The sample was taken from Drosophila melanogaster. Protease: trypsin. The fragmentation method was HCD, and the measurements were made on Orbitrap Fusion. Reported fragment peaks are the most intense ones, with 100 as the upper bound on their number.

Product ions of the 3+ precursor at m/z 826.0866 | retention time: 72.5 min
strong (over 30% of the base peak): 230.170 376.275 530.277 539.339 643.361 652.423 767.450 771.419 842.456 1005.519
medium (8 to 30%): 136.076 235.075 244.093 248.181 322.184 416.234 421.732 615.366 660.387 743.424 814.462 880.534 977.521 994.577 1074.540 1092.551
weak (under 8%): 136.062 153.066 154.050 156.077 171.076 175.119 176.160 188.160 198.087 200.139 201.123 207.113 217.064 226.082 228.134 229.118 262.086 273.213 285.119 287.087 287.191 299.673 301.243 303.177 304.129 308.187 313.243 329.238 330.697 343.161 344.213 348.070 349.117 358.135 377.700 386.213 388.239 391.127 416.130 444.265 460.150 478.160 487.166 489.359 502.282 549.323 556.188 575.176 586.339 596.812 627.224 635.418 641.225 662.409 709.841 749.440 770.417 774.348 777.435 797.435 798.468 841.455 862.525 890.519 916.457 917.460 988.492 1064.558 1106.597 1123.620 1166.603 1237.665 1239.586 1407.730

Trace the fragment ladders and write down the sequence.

With a charge of 3+, the precursor at m/z 826.0866 amounts to 2475.238 Da as a neutral molecule.

y ladder, starting at 19.018 for water plus a proton, read from the C-terminus:
y1 376.275: +357.257 = K(+229.16)
y2 539.339: +163.064 = Y
y3 652.423: +113.084 = L/I
y4 767.450: +115.027 = D
y5 880.534: +113.084 = L/I
y6 994.577: +114.043 = N
y7 1123.620: +129.043 = E
y8 1237.665: +114.045 = N
What is left from the last y ion to MH+: 1238.58 = residues left unassigned

b ladder, starting at 1.007 for a proton, read from the N-terminus:
b1 287.191: +286.184 = G with the terminal +229.16
b2 416.234: +129.043 = E
b3 530.277: +114.043 = N
b4 643.361: +113.084 = L/I
b5 771.419: +128.058 = Q
b6 842.456: +71.037 = A
b7 1005.519: +163.063 = Y
b8 1092.551: +87.032 = S
b9 1239.586: +147.035 = M(+15.99)

matched_peptide = [TMT6plex]-GENLQAYSM[Oxidation]NENLDIYK[TMT6plex]; calculated_mass = 2475.236 Da. The mass differences alone cannot distinguish L from I.

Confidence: near certain, 99%
Peaks accounted for: immonium Y 136.076, int(NL-CO) 200.139, int(LD-CO) 201.123, int(SM[Oxidation]-H2O) 217.064, int(EN-H2O) 226.082, int(NL) 228.134, int(LD) 229.118, whole tag 230.170, int(SM[Oxidation]) 235.075, int(EN) 244.093, int(M[Oxidation]N) 262.086, b1 287.191, int(NLD) 343.161, int(SM[Oxidation]N) 349.117, int(NEN) 358.135, y1 376.275, a2 388.239, int(M[Oxidation]NE) 391.127, b2 416.234, int(SM[Oxidation]NE) 478.160, a3 502.282, b3 530.277, y2 539.339, a4 615.366, b4 643.361, y3 652.423, a5 743.424, y4-H2O 749.440, y4 767.450, b5 771.419, a6 814.462, b6 842.456, y5-H2O 862.525, y5 880.534, a7 977.521, b7-NH3 988.492, y6 994.577, b7 1005.519, a8 1064.558, b8-H2O 1074.540, b8 1092.551, y7-NH3 1106.597, y7 1123.620, y8 1237.665, b9 1239.586, y10-CH4SO 1407.730